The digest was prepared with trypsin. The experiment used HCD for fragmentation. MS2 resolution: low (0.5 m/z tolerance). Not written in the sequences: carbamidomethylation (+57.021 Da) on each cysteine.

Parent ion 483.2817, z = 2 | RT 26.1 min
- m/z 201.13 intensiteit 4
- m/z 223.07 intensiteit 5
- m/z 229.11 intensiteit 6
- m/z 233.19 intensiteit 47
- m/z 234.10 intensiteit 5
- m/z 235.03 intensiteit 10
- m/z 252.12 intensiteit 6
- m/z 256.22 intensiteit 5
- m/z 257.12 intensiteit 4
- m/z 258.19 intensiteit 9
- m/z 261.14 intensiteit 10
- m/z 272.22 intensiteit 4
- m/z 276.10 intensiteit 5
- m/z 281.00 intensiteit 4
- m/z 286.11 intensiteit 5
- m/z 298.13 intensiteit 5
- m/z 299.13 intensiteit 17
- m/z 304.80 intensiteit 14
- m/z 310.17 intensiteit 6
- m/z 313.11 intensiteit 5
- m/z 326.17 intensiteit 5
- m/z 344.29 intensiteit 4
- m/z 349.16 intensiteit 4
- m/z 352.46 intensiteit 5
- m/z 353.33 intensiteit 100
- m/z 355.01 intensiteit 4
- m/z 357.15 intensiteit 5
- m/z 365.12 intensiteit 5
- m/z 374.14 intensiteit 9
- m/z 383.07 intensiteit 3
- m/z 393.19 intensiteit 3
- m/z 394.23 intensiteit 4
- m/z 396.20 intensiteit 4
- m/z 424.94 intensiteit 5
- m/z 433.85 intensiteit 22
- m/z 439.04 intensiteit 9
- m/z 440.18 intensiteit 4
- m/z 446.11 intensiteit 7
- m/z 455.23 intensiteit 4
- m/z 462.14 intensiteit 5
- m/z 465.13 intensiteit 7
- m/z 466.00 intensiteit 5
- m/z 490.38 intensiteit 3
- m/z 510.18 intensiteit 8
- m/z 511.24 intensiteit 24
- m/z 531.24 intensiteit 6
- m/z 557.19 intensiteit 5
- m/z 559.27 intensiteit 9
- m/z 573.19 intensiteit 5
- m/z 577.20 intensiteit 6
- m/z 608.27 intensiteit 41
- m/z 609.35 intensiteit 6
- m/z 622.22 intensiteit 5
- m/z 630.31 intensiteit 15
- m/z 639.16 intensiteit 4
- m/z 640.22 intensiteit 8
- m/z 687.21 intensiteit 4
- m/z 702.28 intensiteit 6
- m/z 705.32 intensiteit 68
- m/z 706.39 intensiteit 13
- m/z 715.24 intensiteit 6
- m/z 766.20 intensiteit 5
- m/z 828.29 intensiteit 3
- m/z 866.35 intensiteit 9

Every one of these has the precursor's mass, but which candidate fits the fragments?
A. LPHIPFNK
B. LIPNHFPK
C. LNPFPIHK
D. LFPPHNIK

The answer is LFPPHNIK, option D. Ion matches (b and y): 4 for A, 0 for B, 0 for C and 9 for D.

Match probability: 0.98
Ions assigned: a2 at 233.19 | b2 at 261.14 | y5++ at 304.80 | y6++ at 353.33 | y3-NH3 at 357.15 | y3 at 374.14 | b4 at 455.23 | y4 at 511.24 | y5 at 608.27 | y5 isotope at 609.35 | y6 at 705.32